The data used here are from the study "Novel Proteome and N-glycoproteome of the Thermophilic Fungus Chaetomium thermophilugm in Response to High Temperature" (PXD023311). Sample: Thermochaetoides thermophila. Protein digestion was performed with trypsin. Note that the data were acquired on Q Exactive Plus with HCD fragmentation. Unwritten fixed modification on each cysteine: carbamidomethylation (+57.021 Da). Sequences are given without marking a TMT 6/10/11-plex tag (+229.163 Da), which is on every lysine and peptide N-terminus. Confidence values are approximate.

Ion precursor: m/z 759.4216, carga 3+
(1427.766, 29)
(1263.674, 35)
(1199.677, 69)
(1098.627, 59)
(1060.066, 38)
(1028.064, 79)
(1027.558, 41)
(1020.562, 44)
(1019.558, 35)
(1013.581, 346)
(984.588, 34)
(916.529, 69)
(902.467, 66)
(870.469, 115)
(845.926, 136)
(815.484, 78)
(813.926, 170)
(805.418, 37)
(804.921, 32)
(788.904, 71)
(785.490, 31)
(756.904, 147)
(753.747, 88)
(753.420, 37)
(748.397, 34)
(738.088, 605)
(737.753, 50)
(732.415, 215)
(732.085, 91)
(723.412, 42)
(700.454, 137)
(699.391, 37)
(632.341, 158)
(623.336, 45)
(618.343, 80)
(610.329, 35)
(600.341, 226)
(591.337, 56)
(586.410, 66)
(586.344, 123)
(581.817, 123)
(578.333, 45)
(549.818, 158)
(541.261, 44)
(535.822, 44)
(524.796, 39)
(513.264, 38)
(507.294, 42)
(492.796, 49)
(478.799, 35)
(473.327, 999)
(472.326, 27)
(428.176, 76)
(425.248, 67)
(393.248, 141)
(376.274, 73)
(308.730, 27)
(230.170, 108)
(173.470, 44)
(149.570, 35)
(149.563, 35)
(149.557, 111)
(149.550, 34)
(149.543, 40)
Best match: M[Oxidation]KDAQNTPTDNIPK, confident
PTMs: oxidation on M1
Formula: C89[13C]12H169N22[15N]3O31S
Theoretical neutral mass: 2275.2451 Da
Error: -0.9 ppm
Taxon: Chaetomium thermophilum
Order not fixed by the main ion series: M1-D3, A4-Q5
Matched peaks: 376.274: y_1, 473.327: y_2, 586.410: y_3, 700.454: y_4, 815.484: y_5, 916.529: y_6, 1013.581: y_7, 507.294: y_7++, 1427.766: y_11, 425.248: b_3++, 524.796: b_5++, 581.817: b_6++, 1263.674: b_7, 632.341: b_7++, 788.904: b_10++, 845.926: b_11++, 902.467: b_12++, 785.490: b_3-CH4SO, 984.588: b_5-CH4SO, 1098.627: b_6-CH4SO, 1199.677: b_7-CH4SO, 623.336: b_7-H2O++, 738.088: precursor-CH4SO+++, 753.420: precursor-H2O+++, 753.747: precursor-NH3+++, 428.176: internal PTDN, 541.261: internal PTDNI, 230.170: whole tag